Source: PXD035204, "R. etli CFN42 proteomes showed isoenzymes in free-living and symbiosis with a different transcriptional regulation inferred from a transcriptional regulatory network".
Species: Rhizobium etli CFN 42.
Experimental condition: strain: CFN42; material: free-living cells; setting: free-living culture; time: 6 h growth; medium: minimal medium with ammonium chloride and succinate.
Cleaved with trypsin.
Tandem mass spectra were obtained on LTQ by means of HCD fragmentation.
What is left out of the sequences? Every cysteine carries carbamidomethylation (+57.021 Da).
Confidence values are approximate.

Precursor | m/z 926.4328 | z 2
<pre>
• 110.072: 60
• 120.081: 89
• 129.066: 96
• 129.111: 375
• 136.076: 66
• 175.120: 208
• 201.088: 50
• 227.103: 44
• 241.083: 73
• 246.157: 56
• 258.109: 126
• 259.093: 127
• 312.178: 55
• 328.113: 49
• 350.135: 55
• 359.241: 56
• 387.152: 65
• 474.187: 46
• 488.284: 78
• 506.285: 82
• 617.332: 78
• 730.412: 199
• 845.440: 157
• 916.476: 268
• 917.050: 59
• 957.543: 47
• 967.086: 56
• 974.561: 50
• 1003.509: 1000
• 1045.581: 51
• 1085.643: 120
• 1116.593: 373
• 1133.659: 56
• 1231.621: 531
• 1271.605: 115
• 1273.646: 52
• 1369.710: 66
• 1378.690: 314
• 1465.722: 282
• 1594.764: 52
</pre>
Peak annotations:
m/z 120.081: Imm-F
m/z 129.066: b2
m/z 175.120: y1
m/z 201.088: AE internal
m/z 241.083: EE-H2O internal
m/z 246.157: y2
m/z 258.109: b3
m/z 259.093: EE internal
m/z 350.135: SFD internal
m/z 359.241: y3
m/z 387.152: b4
m/z 474.187: b5
m/z 488.284: y4
m/z 617.332: y5
m/z 730.412: y6
m/z 845.440: y7
m/z 916.476: y8
m/z 1003.509: y9
m/z 1116.593: y10
m/z 1231.621: y11
m/z 1378.690: y12
m/z 1465.722: y13
m/z 1594.764: y14
Suggested sequence: GAEESFDISADLEELAR
Match confidence: 0.99
Mods: none
Chemical formula: C78H122N20O32
Monoisotopic mass: 1850.8534 Da
Mass error: -1.3 ppm
Share of listed intensity explained: 76%
Backbone bonds with an ion: 15 of 16
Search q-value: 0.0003
Species: Rhizobium etli